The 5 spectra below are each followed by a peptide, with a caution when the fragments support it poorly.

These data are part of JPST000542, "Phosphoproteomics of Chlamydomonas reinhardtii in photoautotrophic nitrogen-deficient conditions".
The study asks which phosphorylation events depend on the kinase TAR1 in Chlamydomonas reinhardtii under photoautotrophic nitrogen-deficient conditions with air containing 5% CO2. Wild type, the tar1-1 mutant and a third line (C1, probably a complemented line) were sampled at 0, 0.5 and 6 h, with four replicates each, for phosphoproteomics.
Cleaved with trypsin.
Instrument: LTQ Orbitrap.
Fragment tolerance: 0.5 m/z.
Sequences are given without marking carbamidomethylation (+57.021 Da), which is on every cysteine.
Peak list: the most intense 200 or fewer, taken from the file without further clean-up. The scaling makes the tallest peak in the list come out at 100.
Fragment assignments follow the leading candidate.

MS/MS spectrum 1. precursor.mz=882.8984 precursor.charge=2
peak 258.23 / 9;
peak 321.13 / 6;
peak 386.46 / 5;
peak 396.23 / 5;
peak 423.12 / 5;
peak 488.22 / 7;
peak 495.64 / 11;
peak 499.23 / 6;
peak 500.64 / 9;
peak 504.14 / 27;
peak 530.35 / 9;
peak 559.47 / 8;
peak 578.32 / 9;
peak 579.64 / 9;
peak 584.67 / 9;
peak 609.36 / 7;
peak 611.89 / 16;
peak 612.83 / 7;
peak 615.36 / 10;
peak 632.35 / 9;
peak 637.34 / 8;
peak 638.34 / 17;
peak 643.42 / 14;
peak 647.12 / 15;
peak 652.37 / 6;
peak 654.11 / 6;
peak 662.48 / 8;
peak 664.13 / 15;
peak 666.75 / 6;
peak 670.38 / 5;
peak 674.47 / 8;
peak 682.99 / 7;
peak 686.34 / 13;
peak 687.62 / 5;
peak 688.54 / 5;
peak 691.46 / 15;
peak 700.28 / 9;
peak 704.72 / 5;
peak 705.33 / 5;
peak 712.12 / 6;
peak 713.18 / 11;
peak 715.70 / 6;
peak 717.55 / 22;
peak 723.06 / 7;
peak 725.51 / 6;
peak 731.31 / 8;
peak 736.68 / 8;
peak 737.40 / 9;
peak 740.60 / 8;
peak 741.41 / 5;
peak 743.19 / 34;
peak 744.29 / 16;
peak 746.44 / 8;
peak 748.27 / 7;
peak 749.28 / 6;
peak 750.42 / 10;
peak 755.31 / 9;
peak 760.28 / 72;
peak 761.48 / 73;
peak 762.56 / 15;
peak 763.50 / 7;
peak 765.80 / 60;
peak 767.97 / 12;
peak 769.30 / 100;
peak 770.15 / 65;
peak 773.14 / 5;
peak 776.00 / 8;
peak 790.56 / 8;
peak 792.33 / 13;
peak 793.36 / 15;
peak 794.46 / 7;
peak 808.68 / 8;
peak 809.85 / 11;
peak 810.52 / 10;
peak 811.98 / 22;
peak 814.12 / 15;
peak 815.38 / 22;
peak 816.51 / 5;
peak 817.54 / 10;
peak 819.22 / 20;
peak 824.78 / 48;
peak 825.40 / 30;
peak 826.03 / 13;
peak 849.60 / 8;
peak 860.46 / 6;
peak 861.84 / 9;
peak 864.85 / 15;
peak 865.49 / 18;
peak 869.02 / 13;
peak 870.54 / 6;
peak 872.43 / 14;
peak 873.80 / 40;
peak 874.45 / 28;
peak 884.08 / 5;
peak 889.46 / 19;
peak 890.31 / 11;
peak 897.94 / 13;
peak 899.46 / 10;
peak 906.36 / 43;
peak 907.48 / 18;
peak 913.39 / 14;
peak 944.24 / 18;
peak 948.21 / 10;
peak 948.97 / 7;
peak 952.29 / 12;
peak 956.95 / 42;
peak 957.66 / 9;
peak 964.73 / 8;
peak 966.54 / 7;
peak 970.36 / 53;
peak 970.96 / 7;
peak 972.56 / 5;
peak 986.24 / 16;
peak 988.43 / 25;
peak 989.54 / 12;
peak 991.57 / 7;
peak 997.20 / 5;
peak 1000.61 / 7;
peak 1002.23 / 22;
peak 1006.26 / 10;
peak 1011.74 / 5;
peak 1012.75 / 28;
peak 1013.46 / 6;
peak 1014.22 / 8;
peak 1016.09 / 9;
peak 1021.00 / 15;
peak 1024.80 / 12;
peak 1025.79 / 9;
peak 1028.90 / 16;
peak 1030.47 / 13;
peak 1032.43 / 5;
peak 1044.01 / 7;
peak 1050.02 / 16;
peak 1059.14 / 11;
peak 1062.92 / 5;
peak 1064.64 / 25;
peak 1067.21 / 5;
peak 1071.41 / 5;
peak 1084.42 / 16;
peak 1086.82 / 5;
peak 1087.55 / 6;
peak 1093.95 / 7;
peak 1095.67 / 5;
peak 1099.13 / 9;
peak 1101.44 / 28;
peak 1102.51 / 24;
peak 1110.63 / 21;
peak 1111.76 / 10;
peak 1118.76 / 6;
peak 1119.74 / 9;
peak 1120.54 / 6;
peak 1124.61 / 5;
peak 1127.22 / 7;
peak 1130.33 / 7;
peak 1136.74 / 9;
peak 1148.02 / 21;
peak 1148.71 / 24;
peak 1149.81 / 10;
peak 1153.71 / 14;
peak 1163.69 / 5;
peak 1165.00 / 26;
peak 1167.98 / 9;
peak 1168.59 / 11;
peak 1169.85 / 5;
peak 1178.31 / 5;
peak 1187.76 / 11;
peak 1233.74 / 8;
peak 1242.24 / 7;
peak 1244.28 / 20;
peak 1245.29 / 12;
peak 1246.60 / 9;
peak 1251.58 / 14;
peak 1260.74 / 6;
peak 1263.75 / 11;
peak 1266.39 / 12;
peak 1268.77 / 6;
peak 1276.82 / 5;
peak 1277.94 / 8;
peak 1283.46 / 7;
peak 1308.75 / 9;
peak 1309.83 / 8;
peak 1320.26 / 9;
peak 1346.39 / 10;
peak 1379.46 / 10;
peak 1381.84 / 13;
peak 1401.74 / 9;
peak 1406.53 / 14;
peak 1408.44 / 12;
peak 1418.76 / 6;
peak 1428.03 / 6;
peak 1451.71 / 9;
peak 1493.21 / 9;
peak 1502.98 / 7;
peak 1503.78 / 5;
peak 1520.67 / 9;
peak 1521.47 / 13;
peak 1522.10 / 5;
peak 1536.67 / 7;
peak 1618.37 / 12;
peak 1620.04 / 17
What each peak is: b4 504.14, b5-NH3 647.12, b5 664.13, b6-NH3 760.28, y7-H3PO4 761.48, y7-H3PO4+i 762.56, precursor-H2O^2 873.80, b7 906.36, b7+i 907.48, y8 988.43, y8+i 989.54, b9-NH3 1087.55, y9 1101.44, y9+i 1102.51, y11 1408.44, b13-H3PO4 1520.67
Ranked matches:
* LENFCIEPTS(ph)FTVK [65%]
* LENFCIEPT(ph)SFTVK [30%]
* LENFCIEPTSFT(ph)VK [5%]
The peaks do not settle the modification site.

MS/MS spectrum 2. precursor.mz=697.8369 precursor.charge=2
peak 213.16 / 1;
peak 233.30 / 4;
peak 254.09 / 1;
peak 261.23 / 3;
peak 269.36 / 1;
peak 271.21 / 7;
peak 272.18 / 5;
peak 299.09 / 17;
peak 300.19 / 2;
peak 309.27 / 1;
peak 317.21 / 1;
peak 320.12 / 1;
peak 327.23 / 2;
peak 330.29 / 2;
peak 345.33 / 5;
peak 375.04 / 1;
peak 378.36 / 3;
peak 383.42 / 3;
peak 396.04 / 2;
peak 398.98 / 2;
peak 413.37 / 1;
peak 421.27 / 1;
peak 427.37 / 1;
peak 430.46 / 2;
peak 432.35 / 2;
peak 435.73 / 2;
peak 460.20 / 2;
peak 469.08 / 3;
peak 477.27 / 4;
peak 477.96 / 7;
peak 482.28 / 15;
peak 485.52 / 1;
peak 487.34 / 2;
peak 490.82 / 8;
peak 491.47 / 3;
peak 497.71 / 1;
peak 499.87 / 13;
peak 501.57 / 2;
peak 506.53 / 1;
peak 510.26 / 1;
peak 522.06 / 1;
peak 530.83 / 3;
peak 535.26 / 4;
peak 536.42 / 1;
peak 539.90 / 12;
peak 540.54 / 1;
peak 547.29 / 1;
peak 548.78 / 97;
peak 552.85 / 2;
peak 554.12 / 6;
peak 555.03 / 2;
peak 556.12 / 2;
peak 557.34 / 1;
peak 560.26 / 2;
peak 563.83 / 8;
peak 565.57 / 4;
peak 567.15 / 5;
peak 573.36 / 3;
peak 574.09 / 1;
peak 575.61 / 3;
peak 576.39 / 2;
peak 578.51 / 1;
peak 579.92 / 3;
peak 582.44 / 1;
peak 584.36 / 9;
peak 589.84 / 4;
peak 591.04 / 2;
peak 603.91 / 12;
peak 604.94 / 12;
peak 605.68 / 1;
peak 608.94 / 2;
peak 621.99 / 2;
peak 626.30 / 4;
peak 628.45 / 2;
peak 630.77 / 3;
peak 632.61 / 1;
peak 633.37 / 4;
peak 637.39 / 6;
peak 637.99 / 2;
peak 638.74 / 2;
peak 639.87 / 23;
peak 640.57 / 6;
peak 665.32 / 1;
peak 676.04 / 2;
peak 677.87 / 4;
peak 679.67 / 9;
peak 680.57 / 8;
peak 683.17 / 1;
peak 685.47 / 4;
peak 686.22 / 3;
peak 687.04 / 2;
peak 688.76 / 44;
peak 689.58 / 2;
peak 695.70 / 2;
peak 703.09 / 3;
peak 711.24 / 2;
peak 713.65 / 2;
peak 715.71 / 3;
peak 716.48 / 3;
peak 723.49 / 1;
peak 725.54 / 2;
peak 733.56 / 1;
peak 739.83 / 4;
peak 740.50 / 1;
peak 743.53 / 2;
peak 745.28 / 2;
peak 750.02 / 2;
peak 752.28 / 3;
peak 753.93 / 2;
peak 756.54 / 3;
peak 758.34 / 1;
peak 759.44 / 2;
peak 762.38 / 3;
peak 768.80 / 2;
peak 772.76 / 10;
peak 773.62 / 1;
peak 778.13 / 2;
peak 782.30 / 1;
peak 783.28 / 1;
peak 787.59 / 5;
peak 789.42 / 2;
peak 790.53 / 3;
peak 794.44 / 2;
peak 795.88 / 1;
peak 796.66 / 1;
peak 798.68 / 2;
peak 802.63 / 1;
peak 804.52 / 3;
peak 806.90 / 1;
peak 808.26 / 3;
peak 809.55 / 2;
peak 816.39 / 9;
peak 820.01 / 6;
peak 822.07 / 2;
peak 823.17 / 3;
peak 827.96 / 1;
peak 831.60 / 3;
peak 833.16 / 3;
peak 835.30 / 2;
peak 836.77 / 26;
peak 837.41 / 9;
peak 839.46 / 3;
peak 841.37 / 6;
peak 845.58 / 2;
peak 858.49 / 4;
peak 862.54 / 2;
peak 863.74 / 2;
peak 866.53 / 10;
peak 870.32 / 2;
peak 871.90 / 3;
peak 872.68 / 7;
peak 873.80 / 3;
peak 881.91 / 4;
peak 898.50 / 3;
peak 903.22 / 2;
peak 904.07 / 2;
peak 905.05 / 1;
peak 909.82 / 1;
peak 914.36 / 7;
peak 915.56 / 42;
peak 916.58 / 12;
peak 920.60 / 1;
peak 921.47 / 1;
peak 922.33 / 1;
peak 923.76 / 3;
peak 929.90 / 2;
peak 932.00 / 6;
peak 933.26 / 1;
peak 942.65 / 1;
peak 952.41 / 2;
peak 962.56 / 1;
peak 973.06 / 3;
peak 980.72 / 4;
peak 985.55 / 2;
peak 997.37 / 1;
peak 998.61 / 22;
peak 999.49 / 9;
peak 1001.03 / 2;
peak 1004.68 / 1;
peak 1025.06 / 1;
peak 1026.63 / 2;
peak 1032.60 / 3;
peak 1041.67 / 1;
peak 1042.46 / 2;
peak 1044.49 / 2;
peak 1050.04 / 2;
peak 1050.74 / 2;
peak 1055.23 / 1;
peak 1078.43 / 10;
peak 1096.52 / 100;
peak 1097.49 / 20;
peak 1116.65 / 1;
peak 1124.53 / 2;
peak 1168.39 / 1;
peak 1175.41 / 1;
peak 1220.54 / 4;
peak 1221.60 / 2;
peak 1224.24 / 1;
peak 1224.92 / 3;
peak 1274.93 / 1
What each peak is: b4 299.09, y3 345.33, b5-H2O 378.36, y4 460.20, y10-H3PO4^2 499.87, y10-H2O^2 539.90, y10^2 548.78, y5 573.36, y11^2 584.36, y12-H2O^2 603.91, b8-H2O 637.39, precursor-H2O^2 688.76, b10-H3PO4 837.41, y7 841.37, y10-H3PO4 998.61, y10-H2O 1078.43, y10 1096.52, y10+i 1097.49, b13 1220.54, b13+i 1221.60
Ranked matches:
* AVGAPGTTS(ph)LDGLR [65%]
* AVGAPGTT(ph)SLDGLR [35%]
The peaks do not settle the modification site.

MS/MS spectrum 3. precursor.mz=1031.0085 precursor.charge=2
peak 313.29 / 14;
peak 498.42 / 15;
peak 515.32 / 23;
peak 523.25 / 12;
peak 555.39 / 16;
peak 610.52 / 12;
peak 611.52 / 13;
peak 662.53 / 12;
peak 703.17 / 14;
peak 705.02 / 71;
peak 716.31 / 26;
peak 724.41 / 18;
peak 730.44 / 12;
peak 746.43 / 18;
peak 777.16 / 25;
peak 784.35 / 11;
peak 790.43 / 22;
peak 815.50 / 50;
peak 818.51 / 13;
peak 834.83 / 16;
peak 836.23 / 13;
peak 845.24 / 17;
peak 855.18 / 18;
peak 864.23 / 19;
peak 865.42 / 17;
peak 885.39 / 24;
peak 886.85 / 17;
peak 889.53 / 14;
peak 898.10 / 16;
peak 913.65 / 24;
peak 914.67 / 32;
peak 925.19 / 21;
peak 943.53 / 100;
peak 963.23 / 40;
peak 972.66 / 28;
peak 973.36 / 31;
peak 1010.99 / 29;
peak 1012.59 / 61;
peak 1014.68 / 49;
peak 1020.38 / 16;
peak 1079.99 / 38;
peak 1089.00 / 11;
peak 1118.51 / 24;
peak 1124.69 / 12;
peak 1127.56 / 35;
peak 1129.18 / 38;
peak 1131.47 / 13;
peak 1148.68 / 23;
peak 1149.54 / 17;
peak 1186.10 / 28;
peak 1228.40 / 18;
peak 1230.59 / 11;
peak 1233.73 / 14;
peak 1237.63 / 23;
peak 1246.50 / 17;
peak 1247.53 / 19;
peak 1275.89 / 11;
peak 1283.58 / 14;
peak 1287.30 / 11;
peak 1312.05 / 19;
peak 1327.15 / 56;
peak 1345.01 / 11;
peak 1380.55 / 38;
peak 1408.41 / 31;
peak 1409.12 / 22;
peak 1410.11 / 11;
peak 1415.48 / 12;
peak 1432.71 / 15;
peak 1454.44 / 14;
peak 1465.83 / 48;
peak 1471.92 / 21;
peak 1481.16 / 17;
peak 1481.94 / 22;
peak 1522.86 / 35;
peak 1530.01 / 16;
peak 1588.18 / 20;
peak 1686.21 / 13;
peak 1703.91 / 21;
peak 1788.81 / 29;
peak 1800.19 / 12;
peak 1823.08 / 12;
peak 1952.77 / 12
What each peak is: y5 515.32, b7-H3PO4 or y12-H2O^2 555.39, y15^2 705.02, y7 716.31, y8 815.50, y20^2 898.10, y10 943.53, y11 1014.68, b12 1118.51, y12 1127.56, b14-H3PO4 1148.68, b14-H3PO4+i 1149.54, b14 1246.50, y16 1465.83, y17 1522.86
Ranked matches:
* S(ph)VSNAGGPPSLAGAVNSGVLAR [80%]
* SVS(ph)NAGGPPSLAGAVNSGVLAR [20%]
The peaks do not settle the modification site.

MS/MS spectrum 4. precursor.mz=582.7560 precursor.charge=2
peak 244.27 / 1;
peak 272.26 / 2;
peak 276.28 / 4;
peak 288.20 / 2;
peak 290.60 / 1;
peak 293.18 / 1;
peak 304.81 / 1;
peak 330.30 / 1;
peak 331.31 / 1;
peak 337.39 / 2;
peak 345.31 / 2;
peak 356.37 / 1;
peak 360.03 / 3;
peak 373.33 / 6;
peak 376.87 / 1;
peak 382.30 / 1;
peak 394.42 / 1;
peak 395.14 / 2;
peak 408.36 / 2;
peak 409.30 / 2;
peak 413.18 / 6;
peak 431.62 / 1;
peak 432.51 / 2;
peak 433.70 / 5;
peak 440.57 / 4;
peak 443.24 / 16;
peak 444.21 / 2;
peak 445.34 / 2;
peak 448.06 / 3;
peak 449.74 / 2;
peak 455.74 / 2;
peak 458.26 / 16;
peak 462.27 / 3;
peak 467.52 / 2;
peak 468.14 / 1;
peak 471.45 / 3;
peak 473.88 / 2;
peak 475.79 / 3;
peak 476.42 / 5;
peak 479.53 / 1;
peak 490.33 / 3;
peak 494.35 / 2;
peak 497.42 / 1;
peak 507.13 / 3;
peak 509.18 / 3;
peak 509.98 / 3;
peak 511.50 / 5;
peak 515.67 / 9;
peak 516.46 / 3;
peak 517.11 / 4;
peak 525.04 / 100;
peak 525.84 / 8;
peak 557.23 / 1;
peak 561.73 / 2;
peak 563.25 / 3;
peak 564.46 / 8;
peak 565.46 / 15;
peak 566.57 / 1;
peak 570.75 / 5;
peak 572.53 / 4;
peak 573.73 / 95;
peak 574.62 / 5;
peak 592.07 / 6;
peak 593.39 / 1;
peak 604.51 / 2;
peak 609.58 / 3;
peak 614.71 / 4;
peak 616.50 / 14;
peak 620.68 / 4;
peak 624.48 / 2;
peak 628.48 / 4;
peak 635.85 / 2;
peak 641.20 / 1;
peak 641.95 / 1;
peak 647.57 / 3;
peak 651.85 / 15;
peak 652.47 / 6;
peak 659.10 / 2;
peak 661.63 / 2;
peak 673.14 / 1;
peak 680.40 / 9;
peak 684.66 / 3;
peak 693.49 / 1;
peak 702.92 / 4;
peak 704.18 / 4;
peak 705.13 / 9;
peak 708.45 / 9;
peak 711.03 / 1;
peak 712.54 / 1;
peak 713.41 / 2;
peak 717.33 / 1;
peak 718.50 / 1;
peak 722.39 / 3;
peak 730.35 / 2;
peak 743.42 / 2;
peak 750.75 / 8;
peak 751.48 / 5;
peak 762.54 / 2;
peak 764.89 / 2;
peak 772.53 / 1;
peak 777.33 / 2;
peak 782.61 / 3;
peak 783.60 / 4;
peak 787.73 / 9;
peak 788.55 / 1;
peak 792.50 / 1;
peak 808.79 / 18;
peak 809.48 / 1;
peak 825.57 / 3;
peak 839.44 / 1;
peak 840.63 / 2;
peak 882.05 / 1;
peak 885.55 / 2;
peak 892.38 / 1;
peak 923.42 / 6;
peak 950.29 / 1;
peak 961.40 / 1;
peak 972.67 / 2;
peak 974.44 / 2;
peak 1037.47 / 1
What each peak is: y2 276.28, y3 443.24, y3+i 444.21, y4-H3PO4 458.26, precursor-H2O^2 573.73, b6-NH3 705.13, b6 722.39, y7 923.42
Ranked matches:
* QLS(ph)TVLS(ph)TR [60%]
* QLS(ph)TVLST(ph)R [30%]
* QLST(ph)VLS(ph)TR [5%]
The peaks do not settle the modification site.

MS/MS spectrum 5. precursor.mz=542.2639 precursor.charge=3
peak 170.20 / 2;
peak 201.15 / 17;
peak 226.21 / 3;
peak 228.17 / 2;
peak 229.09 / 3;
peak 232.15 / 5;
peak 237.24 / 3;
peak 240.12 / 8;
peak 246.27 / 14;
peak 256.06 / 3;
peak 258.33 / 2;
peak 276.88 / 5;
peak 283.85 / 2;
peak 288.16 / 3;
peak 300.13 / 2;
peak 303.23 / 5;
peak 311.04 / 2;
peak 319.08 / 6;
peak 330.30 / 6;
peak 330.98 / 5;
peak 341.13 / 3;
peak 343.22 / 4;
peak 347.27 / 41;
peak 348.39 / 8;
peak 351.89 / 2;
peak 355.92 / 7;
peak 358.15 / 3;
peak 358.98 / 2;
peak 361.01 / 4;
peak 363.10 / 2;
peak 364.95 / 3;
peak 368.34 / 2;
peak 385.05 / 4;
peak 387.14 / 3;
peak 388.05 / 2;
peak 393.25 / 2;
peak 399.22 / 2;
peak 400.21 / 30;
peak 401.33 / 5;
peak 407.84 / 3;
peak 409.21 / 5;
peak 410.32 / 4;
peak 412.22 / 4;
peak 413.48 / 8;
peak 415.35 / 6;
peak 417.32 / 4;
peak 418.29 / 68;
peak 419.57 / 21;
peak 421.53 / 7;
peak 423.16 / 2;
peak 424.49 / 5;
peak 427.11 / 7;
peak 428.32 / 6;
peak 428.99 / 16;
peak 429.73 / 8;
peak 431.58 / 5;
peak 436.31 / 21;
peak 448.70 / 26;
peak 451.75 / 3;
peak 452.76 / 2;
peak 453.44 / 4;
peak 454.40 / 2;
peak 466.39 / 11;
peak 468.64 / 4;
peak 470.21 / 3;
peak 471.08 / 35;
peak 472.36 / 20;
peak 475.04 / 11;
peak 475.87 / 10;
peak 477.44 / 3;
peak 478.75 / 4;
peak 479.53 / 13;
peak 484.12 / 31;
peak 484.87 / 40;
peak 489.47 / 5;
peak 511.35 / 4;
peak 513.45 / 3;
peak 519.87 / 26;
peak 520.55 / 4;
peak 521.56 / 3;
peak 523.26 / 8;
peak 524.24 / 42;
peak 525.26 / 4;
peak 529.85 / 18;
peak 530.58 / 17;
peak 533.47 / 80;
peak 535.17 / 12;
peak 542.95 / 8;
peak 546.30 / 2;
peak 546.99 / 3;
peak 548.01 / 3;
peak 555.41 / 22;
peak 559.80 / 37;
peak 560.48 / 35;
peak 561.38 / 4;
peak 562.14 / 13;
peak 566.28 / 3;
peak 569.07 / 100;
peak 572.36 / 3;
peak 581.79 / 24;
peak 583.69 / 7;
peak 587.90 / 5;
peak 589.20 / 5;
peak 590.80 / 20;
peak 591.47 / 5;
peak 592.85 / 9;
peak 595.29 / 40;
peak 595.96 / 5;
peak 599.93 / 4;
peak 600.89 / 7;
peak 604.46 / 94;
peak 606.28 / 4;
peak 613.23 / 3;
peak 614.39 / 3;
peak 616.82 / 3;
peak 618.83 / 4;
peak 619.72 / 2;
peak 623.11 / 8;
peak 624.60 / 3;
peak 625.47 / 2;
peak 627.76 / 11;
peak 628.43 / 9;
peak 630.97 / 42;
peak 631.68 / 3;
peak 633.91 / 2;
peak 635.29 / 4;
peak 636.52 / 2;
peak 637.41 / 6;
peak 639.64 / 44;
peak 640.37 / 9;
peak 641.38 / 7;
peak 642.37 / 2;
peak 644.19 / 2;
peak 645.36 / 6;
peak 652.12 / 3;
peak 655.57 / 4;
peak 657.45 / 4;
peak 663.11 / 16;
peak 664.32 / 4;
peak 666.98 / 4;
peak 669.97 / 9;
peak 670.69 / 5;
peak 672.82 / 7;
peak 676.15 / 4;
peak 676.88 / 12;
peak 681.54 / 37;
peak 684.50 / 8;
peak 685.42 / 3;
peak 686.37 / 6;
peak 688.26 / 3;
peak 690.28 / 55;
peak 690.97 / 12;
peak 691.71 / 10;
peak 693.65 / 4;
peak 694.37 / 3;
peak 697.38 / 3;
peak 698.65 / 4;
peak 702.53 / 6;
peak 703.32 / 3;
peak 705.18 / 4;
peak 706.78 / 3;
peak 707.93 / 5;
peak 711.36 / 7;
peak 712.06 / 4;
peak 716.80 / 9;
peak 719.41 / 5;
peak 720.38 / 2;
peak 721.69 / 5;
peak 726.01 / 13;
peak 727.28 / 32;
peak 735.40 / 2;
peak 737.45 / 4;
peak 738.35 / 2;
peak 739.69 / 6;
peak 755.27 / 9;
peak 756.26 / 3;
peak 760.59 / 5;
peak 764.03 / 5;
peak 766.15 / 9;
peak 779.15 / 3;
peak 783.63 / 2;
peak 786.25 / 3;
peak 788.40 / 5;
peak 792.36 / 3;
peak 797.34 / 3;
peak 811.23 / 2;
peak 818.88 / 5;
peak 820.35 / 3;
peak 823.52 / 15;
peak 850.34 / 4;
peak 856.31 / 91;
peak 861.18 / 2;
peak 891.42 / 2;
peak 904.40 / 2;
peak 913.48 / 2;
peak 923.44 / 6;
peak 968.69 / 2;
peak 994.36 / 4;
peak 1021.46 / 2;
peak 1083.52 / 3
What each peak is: y2 246.27, y3 347.27, y4-H2O 400.21, y4-H2O+i 401.33, y4 418.29, b10-H3PO4^2 448.70, y5-NH3 472.36, b11-H2O^2 524.24, b11^2 533.47, b13-H3PO4^2 555.41, b12-H2O^2 559.80, y6 560.48, y6+i 561.38, b12^2 569.07, b13-H2O^2 595.29, b13^2 604.46, b16-H3PO4^2 676.88, b15-H2O^2 681.54, b15^2 690.28, y15^2 691.71, y8 702.53, b16^2 or y16-H2O^2 726.01, b7 755.27, b7+i 756.26, b9 923.44
Ranked matches:
* RSSLSGS(ph)PAAAAAATAR [45%]
* RSSLS(ph)GSPAAAAAATAR [15%]
* RS(ph)SLSGSPAAAAAATAR [15%]
* RSS(ph)LSGSPAAAAAATAR [15%]
The peaks do not settle the modification site.